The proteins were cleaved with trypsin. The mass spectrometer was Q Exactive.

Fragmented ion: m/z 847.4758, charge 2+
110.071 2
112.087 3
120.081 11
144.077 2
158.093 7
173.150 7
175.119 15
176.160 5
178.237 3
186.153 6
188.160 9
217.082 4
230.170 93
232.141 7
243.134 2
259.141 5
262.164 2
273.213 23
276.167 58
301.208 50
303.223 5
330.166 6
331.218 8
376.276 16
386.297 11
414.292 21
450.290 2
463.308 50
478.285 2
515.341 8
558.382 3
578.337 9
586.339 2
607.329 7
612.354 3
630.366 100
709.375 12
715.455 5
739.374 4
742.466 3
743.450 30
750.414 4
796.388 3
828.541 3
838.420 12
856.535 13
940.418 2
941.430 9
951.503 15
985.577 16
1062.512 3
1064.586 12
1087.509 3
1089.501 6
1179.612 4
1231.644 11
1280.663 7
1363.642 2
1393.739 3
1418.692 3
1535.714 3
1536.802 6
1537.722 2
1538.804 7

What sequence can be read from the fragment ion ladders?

Precursor: m/z 847.4758; charge: 2+; neutral mass: 1692.937 Da.

From a start of water plus a proton (19.018), the y ions read from the C-terminal end:
y1 376.276: +357.258 = K(+229.16)
y2 463.308: +87.032 = S
y3 578.337: +115.029 = D
y4 709.375: +131.038 = M
y5 838.420: +129.045 = E
y6 951.503: +113.083 = L/I
y7 1064.586: +113.083 = L/I
y8 1179.612: +115.026 = D
y9 1280.663: +101.051 = T
y10 1393.739: +113.076 = L/I
Subtract the last y ion from the whole peptide (MH+): 300.21 = A with the terminal +229.16

b ions, from the N-terminus, starting at a proton (1.007):
b1 301.208: +300.201 = A with the terminal +229.16
b2 414.292: +113.084 = L/I
b3 515.341: +101.049 = T
b4 630.366: +115.025 = D
b5 743.450: +113.084 = L/I
b6 856.535: +113.085 = L/I
b7 985.577: +129.042 = E
b9 1231.644: +246.067 = a gap consistent with D + M
Taking water and the last b ion from MH+ leaves 444.29 = a gap consistent with K(+229.16) + S

Match: [TMT6plex]-AITDIIEMDSK[TMT6plex], calculated mass 1692.937 Da. These steps cannot tell L from I.

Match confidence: confident, 99%
Fragment annotation: 630.366 = b4; 230.170 = tag ion; 463.308 = y2; 301.208 = b1; 743.450 = b5; 273.213 = a1; 414.292 = b2; 376.276 = y1; 985.577 = b7; 951.503 = y6; 856.535 = b6; 1064.586 = y7; 838.420 = y5; 709.375 = y4; 386.297 = a2; 1231.644 = b9; 578.337 = y3; 515.341 = b3; 1280.663 = y9; 330.166 = ITD internal; 715.455 = a5; 1179.612 = y8; 217.082 = TD internal; 1393.739 = y10; 828.541 = a6; 612.354 = b4-H2O; 243.134 = IE internal